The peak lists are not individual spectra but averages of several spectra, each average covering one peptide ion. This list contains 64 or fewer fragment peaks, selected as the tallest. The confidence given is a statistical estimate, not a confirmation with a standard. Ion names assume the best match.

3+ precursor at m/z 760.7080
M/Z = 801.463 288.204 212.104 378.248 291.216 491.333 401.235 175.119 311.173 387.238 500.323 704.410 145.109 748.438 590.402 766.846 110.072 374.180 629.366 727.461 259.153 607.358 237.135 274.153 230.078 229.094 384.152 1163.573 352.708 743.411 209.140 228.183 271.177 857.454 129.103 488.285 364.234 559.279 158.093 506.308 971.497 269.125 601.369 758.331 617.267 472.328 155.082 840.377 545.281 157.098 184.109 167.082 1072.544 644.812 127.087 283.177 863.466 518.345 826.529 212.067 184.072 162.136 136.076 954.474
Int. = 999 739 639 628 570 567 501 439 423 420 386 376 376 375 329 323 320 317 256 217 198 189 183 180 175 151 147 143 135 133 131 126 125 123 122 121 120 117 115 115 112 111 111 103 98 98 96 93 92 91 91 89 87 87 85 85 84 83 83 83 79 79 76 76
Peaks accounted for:
y1	175.119
y2	288.204
y4	488.285
y5	601.369
y6	748.438
y7	863.466
y10	1163.573
b1	259.153
b2	374.180
b4	617.267
b7^2	559.279
b9^2	644.812
b11^2	766.846
b12^2	840.377
y1-NH3	158.093
y2-NH3	271.177
b11-NH3^2	758.331
cleaved tag	145.109
Best hit: [iTRAQ4plex]-NDENNNK[iTRAQ4plex]GNEDFLAEIR
Confidence: 0.99
Modified residues: an iTRAQ 4-plex tag on the N-terminus and an iTRAQ 4-plex tag on K7
Molecular formula: C89[13C]6H150N28[15N]2O35
Calculated mass: 2279.1022 Da
Matched intensity: 28%
Order taken from the database: E3-N4, N5-K7, G8-N9, A14-E15

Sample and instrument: The analysed material came from Plasmodium falciparum. Fragmentation technique: HCD.